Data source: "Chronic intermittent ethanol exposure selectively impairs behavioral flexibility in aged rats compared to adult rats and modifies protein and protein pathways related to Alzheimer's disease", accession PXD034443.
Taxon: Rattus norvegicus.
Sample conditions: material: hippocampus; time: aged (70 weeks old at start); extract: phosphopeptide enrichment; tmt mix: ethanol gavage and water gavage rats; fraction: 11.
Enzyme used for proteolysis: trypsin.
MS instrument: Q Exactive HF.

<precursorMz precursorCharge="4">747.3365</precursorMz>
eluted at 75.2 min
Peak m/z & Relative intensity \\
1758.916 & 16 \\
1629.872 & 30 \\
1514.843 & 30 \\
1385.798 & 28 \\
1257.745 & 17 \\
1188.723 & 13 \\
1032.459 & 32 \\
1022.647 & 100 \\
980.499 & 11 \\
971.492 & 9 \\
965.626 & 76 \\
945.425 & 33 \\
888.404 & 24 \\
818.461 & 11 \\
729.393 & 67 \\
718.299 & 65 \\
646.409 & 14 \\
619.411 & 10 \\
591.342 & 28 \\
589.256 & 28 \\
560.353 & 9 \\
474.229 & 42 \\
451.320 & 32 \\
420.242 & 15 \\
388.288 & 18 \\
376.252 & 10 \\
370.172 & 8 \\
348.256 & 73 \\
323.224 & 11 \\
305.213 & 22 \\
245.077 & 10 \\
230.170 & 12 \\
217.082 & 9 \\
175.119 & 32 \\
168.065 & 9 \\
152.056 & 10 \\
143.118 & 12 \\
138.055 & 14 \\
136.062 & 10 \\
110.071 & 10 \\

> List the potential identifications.
1. (+304.21)-DLK(+304.21)GPS(+79.97)S(+79.97)QEDESGGIEDSPDR (fairly high, 90%)

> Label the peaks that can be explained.
* 175.119 = y1+
* 217.082 = ES internal
* 245.077 = ED internal
* 305.213 = tag ion
* 370.172 = y3-NH3+
* 420.242 = b1+
* 474.229 = y4+
* 560.353 = b5++
* 589.256 = y5+
* 718.299 = y6+
* 888.404 = y8+
* 945.425 = y9+
* 965.626 = b3+
* 1022.647 = b4+
* 1032.459 = y10+
* 1188.723 = b6-H3PO4+

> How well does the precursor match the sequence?
+1.0 ppm, based on a calculated m/z of 747.3357.

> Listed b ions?
b1, b3, b4 and b5.

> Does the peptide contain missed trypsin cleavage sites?
The enzyme failed to cut after K3, giving a count of 1.